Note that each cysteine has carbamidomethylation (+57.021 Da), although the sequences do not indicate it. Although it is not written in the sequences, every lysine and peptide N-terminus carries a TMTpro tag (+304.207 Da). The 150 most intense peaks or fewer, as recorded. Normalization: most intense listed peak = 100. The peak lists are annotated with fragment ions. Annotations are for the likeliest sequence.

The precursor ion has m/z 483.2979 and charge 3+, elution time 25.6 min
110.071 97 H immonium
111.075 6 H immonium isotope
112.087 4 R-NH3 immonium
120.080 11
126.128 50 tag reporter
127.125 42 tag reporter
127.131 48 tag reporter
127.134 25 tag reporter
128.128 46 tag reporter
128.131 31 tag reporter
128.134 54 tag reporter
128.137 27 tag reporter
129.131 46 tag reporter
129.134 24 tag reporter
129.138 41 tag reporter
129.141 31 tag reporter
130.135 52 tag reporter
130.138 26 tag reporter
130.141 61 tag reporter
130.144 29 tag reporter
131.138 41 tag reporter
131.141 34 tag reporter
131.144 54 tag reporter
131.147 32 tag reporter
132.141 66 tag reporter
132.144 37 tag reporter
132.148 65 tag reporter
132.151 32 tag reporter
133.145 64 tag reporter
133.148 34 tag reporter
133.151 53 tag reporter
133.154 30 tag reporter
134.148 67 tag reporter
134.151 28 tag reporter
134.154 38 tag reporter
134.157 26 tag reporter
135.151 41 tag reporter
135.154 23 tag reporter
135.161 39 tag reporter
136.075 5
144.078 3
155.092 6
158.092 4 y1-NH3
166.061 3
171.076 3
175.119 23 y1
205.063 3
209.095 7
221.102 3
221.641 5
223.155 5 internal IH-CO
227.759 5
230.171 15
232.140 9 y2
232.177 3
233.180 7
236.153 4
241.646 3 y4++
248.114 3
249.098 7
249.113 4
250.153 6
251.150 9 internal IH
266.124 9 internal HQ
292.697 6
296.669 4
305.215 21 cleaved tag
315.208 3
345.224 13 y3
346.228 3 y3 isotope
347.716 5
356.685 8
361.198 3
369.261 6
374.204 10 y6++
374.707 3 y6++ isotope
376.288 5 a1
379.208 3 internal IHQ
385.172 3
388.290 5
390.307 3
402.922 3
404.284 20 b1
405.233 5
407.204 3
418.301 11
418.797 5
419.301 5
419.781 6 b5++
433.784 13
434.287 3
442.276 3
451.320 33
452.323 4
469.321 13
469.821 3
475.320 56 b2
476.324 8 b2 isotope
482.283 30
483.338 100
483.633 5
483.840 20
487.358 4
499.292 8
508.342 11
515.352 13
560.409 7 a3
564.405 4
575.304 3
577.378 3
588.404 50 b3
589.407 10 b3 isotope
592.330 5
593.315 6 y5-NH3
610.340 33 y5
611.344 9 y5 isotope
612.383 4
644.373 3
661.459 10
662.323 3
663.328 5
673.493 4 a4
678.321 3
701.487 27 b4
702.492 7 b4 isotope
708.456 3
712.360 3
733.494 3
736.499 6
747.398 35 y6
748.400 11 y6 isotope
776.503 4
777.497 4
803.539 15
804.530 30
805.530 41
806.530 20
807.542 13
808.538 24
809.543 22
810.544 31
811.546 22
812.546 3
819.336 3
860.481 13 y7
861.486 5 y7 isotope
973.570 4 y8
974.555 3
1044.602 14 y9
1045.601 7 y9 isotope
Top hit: VAIIHQHLGR
Certainty: confident, 99%
Monoisotopic mass: 1446.8744 Da
Error: -1.7 ppm
Explained intensity: 73%

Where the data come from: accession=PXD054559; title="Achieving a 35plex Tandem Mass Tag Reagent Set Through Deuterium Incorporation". The sample comes from Homo sapiens. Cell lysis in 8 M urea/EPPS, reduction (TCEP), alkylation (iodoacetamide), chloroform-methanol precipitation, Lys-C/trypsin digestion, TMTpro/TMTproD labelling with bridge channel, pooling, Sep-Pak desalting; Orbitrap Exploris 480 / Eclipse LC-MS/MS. Experimental condition: material: cells. The sample was digested using trypsin. Acquired with HCD fragmentation.